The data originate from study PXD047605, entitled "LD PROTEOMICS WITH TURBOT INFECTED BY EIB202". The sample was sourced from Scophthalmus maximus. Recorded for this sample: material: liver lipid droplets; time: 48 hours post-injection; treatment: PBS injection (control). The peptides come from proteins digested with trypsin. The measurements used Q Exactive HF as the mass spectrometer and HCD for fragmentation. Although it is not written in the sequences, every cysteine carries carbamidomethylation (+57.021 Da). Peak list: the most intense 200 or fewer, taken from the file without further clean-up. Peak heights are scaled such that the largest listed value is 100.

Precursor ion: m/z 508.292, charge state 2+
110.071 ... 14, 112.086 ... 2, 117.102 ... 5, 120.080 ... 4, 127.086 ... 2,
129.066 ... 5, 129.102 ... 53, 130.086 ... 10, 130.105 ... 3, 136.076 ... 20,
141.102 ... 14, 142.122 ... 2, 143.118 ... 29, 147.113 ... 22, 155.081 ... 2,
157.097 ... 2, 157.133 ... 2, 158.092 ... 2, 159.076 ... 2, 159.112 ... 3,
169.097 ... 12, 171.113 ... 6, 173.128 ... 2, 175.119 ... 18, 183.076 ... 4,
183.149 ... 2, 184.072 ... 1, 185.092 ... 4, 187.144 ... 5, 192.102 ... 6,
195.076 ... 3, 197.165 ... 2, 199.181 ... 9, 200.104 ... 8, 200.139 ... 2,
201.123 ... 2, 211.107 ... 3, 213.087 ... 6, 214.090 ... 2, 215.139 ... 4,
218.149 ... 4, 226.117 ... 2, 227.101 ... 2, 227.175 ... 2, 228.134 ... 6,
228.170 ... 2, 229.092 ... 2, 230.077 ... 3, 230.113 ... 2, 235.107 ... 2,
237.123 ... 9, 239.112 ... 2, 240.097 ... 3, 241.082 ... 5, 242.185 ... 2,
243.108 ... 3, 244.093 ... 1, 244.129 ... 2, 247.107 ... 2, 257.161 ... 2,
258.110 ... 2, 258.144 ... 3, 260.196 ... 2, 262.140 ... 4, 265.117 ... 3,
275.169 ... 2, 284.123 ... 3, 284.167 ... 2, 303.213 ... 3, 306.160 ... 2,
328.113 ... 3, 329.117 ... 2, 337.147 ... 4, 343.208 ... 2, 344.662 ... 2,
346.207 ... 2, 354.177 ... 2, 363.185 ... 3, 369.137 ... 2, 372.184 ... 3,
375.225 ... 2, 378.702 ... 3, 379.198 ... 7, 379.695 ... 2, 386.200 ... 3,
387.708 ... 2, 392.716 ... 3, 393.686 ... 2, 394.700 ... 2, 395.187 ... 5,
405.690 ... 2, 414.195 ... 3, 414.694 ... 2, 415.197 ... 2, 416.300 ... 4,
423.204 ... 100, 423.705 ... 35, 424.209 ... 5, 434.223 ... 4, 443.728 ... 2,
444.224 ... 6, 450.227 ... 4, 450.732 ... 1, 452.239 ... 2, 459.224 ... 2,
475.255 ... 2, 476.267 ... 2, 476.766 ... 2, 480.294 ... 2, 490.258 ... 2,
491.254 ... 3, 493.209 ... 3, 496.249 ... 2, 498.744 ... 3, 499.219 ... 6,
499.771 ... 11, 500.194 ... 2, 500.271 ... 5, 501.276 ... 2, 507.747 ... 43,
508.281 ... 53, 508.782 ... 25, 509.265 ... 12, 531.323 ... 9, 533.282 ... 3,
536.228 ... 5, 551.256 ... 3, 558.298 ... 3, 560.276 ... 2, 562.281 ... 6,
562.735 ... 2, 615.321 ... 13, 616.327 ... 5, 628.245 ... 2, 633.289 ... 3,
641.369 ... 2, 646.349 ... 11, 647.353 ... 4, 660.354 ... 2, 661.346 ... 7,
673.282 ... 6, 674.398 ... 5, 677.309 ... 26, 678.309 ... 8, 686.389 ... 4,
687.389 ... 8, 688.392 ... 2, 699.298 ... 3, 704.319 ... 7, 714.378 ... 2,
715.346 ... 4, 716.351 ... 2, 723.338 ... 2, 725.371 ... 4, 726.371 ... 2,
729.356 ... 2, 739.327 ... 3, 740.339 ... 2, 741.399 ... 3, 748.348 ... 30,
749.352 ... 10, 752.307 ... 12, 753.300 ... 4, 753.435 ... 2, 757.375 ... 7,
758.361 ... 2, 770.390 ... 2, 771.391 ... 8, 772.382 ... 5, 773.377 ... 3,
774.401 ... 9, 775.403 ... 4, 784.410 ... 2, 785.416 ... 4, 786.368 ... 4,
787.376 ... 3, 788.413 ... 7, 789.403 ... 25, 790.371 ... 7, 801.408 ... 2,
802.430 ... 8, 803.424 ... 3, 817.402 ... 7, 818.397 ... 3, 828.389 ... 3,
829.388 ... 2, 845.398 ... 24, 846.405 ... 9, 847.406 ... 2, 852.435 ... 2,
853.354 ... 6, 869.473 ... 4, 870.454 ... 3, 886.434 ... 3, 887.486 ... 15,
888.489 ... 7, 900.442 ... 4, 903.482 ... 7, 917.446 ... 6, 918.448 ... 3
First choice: KVQEGVLDK
Chance of being right: 0.90
Could also be: none in contention
Modified residues: none
Elemental formula: C44H78N12O15
Calculated mass: 1014.5710 Da
Intensity explained: 12%
Backbone bonds with an ion: 6 of 8
Precursor neutral mass: 1014.569 Da
Order not shown by the fragments: E4-V6
Peak labels:
129.102: y1-18
147.113: y1
887.486: y8
130.086: y1-17
771.391: y7-17
788.413: y7
888.489: y8 M+1
262.140: y2
869.473: b8
386.200: y7-17(2+)
870.454: y8-17
130.105: y1-18 M+1
660.354: y6
228.170: b2
244.129: y2-18
375.225: y3
Probable co-eluting peptide: GIPADSEQAK (2+, m/z 508.26): b2 171.113, y2 218.149, y3 346.207, y4 475.255, y5 562.281, y6 677.309, y7 748.348, y8 845.398